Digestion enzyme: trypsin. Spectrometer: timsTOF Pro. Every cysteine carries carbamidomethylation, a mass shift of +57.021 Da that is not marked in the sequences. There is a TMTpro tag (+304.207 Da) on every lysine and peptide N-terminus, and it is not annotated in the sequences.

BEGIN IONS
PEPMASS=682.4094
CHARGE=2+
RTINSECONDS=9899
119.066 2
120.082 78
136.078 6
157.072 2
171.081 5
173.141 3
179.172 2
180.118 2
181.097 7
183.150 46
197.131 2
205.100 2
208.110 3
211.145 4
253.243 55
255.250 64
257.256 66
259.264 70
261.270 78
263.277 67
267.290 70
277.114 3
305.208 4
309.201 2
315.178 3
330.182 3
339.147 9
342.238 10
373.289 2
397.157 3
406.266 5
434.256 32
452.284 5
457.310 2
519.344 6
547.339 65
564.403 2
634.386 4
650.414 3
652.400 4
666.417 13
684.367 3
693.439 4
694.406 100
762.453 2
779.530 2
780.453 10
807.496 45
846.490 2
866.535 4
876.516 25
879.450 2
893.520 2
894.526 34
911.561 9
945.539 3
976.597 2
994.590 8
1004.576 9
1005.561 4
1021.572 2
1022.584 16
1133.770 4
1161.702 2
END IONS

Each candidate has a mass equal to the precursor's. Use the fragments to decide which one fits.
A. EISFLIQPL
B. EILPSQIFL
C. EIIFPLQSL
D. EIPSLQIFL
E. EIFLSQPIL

Best fit: E

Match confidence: 99%
Labelled peaks: 120.082 is imm F, 183.150 is internal PI-CO, 211.145 is internal PI, 342.238 is y(3), 406.266 is a(1), 434.256 is b(1), 452.284 is y(4)-H2O, 519.344 is a(2), 547.339 is b(2), 652.400 is y(6)-H2O, 666.417 is a(3), 694.406 is b(3), 807.496 is b(4), 866.535 is a(5), 876.516 is b(5)-H2O, 894.526 is b(5), 994.590 is a(6), 1004.576 is b(6)-H2O, 1005.561 is b(6)-NH3, 1022.584 is b(6)